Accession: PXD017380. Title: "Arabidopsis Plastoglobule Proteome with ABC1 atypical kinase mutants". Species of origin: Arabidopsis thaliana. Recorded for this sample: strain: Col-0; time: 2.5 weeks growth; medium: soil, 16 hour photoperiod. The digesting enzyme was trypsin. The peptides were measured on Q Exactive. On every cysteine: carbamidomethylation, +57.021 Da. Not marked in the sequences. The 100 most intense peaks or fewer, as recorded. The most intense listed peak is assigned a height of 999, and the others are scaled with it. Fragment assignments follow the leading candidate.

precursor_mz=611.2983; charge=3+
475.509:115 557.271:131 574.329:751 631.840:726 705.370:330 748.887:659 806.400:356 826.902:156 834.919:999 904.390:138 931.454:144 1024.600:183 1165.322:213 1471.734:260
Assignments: y15^2 at 834.919, y10^2 at 574.329, y11^2 at 631.840, y13^2 at 748.887, y14^2 at 806.400, y12^2 at 705.370
Possible sequences:
1) YGDSFDGKTASLCVRR [0.90]
PTMs: only the fixed ones
Chemical formula: C77H122N24O26S
Precursor mass error: +2.6 ppm
Backbone bonds with an ion: 6 of 15
Neutral mass: 1830.873 Da
Stretches of unproven order: G7-R16